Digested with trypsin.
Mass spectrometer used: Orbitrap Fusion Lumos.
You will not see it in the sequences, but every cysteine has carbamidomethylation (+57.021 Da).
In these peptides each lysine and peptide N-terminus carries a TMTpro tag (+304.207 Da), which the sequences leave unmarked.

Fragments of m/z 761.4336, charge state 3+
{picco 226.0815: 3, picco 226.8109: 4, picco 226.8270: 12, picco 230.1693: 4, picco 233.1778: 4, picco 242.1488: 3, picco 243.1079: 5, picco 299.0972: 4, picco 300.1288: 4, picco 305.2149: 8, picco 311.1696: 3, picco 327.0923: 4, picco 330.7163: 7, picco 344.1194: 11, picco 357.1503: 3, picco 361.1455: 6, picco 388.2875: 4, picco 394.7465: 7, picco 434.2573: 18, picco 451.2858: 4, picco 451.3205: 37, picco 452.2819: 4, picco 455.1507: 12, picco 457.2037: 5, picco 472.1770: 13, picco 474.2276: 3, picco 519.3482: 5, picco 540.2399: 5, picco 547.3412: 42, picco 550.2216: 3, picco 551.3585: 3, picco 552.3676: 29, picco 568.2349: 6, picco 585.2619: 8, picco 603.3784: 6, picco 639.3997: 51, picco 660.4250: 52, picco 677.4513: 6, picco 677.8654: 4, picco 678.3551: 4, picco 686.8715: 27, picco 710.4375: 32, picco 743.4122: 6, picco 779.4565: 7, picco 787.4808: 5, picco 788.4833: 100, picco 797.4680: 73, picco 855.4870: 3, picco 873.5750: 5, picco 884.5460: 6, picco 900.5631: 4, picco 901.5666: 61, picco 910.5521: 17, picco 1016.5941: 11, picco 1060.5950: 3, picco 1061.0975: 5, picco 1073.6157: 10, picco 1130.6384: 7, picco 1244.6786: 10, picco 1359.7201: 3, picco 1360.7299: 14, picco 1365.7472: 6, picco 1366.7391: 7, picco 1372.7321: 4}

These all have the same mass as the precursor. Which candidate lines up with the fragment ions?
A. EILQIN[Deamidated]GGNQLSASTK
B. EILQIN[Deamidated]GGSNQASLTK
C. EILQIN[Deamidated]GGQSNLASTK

(A)
Matching b and y ions: 16 for A, 10 for B and 12 for C.

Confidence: high, 99%
Annotated peaks: 788.4833 [b4], 797.4680 [y5], 901.5666 [b5], 660.4250 [b3], 639.3997 [y3], 547.3412 [b2], 451.3205 [y1], 710.4375 [y4], 552.3676 [y2], 434.2573 [b1], 910.5521 [y6], 344.1194 [internal N[Deamidated]GGN], 1016.5941 [b6], 1073.6157 [b7], 1244.6786 [b9], 305.2149 [cleaved tag], 1130.6384 [b8], 779.4565 [y5-18], 884.5460 [b5-17], 243.1079 [internal NQ], 519.3482 [a2], 873.5750 [a5], 1372.7321 [b10], 300.1288 [internal GNQ], 357.1503 [internal GGNQ], 242.1488 [internal LQ]